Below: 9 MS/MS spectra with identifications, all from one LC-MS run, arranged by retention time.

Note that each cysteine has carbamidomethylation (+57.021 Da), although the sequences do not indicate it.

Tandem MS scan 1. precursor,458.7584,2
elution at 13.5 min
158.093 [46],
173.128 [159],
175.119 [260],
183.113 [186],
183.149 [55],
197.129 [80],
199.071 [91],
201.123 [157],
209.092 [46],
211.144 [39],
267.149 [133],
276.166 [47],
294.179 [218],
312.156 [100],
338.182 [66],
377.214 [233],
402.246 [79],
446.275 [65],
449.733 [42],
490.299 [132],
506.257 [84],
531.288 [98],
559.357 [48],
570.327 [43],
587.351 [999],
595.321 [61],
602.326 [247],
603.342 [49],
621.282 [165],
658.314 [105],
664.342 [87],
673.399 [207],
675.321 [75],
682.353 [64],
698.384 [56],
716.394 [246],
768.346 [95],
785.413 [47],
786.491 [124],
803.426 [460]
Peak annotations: 587.35 y(5) | 803.43 y(7) | 175.12 y(1) | 716.39 y(6) | 377.21 y(3) | 294.18 y(5)^2+ | 183.11 b(2)-18 | 173.13 a(2) | 201.12 b(2) | 490.30 y(4) | 312.16 b(3)-18 | 698.38 y(6)-18 | 183.15 int(PI-28) | 276.17 y(2) | 785.41 y(7)-18 | 158.09 y(1)-17 | 570.33 y(5)-17 | 211.14 int(PI)
Interpretation: LSEPITTR
Posterior probability: 0.99
Alternatives: none found
Chemical formula: C39H69N11O14
Intensity explained: 62%
Order taken from the database: none

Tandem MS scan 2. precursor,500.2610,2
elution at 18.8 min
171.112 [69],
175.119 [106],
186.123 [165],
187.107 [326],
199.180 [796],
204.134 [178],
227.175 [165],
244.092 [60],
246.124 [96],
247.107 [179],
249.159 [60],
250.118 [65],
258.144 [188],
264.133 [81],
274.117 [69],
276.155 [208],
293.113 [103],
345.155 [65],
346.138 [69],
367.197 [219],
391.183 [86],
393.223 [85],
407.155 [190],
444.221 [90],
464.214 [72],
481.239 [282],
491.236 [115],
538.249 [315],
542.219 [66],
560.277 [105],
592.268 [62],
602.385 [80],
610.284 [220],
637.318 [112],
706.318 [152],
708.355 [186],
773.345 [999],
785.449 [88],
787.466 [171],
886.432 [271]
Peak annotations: 773.35 y(6) | 199.18 a(2) | 187.11 y(2)-17 | 481.24 y(4) | 886.43 y(7) | 610.28 y(5) | 367.20 y(3) | 407.16 int(YEN) | 204.13 y(2) | 227.18 b(2) | 186.12 y(2)-18 | 293.11 int(YE) | 464.21 y(4)-17 | 592.27 y(5)-18 | 244.09 int(EN)
Interpretation: LLYENYGK
Posterior probability: 0.99
Alternatives: none found
Chemical formula: C47H70N10O14
Intensity explained: 59%
Order taken from the database: G7-K8

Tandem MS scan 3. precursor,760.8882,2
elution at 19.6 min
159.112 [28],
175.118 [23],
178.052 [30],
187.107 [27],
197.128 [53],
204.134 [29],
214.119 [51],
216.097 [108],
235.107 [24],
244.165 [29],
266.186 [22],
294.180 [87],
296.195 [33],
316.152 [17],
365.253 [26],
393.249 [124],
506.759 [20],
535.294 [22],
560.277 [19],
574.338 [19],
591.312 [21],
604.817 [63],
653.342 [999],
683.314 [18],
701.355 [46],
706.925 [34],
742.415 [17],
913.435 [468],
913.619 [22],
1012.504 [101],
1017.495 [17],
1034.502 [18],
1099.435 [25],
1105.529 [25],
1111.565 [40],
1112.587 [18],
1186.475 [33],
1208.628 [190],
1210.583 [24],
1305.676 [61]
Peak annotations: 653.34 y(12)^2+ | 913.44 y(8) | 1208.63 y(11) | 393.25 int(PPVV) | 216.10 b(2) | 1012.50 y(9) | 294.18 int(PPV) | 604.82 y(11)^2+ | 1305.68 y(12) | 197.13 int(PV) | 214.12 int(VN) | 701.36 y(6) | 1111.57 y(10) | 296.20 int(PVV) | 159.11 int(SV-28) | 187.11 int(SV) | 175.12 y(1) | 591.31 b(6)-17 | 506.76 y(9)^2+ | 316.15 int(ESV)
Interpretation: TNPPVVPDESVNPR
Posterior probability: 0.99
Alternatives: none found
Chemical formula: C65H105N19O23
Intensity explained: 84%
Order taken from the database: T1-N2, P7-D8, E9-P13

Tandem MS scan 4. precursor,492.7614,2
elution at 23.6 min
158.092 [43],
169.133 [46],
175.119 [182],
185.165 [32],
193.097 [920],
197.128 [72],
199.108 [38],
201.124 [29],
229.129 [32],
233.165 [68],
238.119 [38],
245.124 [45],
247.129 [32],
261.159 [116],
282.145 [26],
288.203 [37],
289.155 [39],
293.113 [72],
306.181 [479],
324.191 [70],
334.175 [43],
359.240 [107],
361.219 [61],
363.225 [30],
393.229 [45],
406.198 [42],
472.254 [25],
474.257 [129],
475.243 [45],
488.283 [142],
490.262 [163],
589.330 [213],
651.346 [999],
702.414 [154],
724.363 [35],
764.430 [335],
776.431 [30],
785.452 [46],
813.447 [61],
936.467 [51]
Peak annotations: 175.12 y(1) | 490.26 y(4) | 261.16 b(2) | 233.17 a(2) | 158.09 y(1)-17 | 288.20 y(2) | 724.36 y(6) | 472.25 y(4)-18
Interpretation: LFYASDIR
Posterior probability: 0.90
Alternatives: none found
Chemical formula: C46H69N11O13
Intensity explained: 13%
Order taken from the database: L1-F2, Y3-A4, S5-D6

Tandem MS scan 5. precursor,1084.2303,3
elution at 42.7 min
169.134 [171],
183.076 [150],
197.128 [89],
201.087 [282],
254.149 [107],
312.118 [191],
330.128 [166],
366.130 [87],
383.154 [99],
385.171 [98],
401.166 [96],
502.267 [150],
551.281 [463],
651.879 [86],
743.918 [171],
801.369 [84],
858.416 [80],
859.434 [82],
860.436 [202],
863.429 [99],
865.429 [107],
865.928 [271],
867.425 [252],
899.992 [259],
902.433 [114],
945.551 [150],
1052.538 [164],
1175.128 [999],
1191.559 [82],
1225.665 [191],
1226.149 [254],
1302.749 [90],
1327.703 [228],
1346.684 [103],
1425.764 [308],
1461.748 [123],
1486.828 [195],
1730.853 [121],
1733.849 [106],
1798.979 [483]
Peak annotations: 1175.13 y(23)^2+ | 1798.98 y(18) | 551.28 int(PPQLD) | 1425.76 y(28)^2+ | 201.09 b(2) | 899.99 y(18)^2+ | 1327.70 y(26)^2+ | 1486.83 y(15) | 1225.67 y(24)^2+ | 312.12 b(3)-18 | 743.92 y(15)^2+ | 169.13 int(PV-28) | 330.13 b(3) | 502.27 int(PVGFT) | 183.08 b(2)-18 | 945.55 y(10) | 902.43 b(9) | 254.15 int(PVG) | 383.15 b(4)-18 | 401.17 b(4) | 1302.75 y(13) | 197.13 int(PV) | 651.88 y(13)^2+ | 801.37 b(8)
Interpretation: EAEAPVGFTPPQLDPNTPSPIFGGSTGGLLRK
Posterior probability: 0.90
Alternatives: none found
Chemical formula: C146H228N38O46
Intensity explained: 70%
Order taken from the database: E1-A2, P5-V6, G7-F8, P10-D14, P15-T17, P18-S19, P20-F22, G23-K32

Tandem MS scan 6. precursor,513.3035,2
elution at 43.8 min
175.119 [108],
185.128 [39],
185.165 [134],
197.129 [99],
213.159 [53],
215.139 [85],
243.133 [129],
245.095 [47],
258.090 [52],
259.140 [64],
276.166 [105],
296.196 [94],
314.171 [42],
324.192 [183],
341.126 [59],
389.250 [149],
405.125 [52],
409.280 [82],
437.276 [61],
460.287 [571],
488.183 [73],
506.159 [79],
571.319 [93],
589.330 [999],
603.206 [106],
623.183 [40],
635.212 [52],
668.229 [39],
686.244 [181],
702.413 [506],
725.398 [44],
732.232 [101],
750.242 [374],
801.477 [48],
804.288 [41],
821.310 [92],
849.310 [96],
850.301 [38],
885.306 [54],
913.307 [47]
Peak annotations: 589.33 y(5) | 460.29 y(4) | 702.41 y(6) | 324.19 b(3) | 389.25 y(3) | 185.17 int(LV-28) | 243.13 int(IE) | 175.12 y(1) | 276.17 y(2) | 197.13 a(2) | 296.20 a(3) | 571.32 y(5)-18 | 215.14 int(LT) | 409.28 a(4) | 259.14 y(2)-17 | 437.28 b(4) | 213.16 int(LV) | 801.48 y(7) | 314.17 int(IEA) | 185.13 int(AL)
Interpretation: [-17.0265]-QLVIEALTR
Posterior probability: 0.99
Alternatives: none found
Chemical formula: C46H80N12O14
Intensity explained: 69%
Order taken from the database: Q1-L2

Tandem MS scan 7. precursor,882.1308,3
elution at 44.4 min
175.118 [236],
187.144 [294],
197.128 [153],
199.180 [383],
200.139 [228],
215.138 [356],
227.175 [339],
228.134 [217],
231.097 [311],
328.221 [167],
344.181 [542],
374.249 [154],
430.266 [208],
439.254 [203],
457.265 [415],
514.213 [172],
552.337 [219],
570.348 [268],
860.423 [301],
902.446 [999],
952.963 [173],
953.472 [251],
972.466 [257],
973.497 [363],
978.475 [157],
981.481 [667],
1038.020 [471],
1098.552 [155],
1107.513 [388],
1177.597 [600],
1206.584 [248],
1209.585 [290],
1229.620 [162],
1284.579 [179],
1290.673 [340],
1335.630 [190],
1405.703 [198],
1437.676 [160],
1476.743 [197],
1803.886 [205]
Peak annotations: 902.45 y(16)^2+ | 981.48 y(18)^2+ | 1177.60 y(10) | 344.18 int(LTE) | 1038.02 y(19)^2+ | 457.27 b(4) | 199.18 a(2) | 973.50 y(8) | 215.14 int(LT) | 1290.67 y(11) | 227.18 b(2) | 231.10 int(TE) | 860.42 y(7) | 187.14 int(LT-28) | 570.35 b(5) | 972.47 y(18)-18^2+ | 953.47 y(17)^2+ 13C | 175.12 y(1) | 200.14 int(AK) | 552.34 b(5)-18 | 1803.89 y(16) | 439.25 b(4)-18 | 1405.70 y(12) | 1476.74 y(13) | 952.96 y(17)^2+ | 514.21 int(PTEAD) | 328.22 b(3) | 374.25 y(3) | 197.13 int(LT-18)
Interpretation: LLTELLGTPTEADLGFLQNEDAKR
Posterior probability: 0.99
Alternatives: none found
Chemical formula: C116H190N30O40
Intensity explained: 80%
Order taken from the database: P9-E11, G15-F16, Q18-D21, A22-K23

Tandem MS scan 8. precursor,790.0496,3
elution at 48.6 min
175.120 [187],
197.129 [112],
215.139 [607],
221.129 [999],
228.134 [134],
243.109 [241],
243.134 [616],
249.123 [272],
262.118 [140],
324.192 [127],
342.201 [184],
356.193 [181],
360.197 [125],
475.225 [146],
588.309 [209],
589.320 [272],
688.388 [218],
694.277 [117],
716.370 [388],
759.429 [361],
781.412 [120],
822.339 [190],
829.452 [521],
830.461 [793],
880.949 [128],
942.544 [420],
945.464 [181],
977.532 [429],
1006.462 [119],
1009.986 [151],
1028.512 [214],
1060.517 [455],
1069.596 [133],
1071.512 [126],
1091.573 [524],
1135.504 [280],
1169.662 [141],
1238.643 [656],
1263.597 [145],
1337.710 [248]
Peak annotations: 221.13 a(2) | 1060.52 y(18)^2+ | 1135.50 y(9) | 249.12 b(2) | 1028.51 y(18)-64^2+ | 822.34 y(6) | 175.12 y(1) | 945.46 y(16)^2+ | 1009.99 y(17)^2+ | 1263.60 y(10) | 880.95 y(15)^2+ | 1071.51 y(9)-64 | 1006.46 y(8) | 694.28 y(5)
Interpretation: TFTEEAEALLKEAIQEQM[+15.9949]DR
Posterior probability: 0.99
Alternatives: none found
Chemical formula: C100H162N26O38S
Intensity explained: 31%
Order taken from the database: T1-F2, A6-L10, A13-I14, E16-D19

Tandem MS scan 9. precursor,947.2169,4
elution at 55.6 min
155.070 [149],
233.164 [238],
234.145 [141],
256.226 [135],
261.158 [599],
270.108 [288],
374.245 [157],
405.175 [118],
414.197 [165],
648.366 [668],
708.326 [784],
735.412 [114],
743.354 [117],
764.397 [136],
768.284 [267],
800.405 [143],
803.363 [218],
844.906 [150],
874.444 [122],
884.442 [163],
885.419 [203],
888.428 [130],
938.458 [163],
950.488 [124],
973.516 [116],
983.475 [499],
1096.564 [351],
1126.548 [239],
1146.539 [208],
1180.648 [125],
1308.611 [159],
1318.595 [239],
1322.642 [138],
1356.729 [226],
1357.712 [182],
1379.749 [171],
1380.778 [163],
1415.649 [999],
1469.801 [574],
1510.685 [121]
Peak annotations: 1415.65 y(13) | 708.33 y(13)^2+ | 648.37 y(6) | 261.16 b(2) | 1469.80 b(13) | 983.48 y(9) | 270.11 int(PDG) | 1318.60 y(12) | 233.16 a(2) | 1356.73 b(12) | 1146.54 y(10) | 414.20 int(LNGE) | 374.25 b(3) | 234.15 y(2) | 735.41 b(13)^2+
Interpretation: IFLPDGLLDRSEIPEYLNGEVPGDYGYDPFGLSK
Posterior probability: 0.90
Alternatives: none found
Chemical formula: C175H257N39O55
Intensity explained: 59%
Order taken from the database: I1-F2, P4-E12, P14-V21, G23-D24, G26-D28, P29-L32, S33-K34

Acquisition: The sample analysed here came from Nicotiana benthamiana. Experimental condition: material: leaf; treatment: biotin labelling; extract: streptavidin enrichment of biotinylated proteins. Enzyme: trypsin. Mass spectrometer: Q Exactive. Fragmentation method: HCD.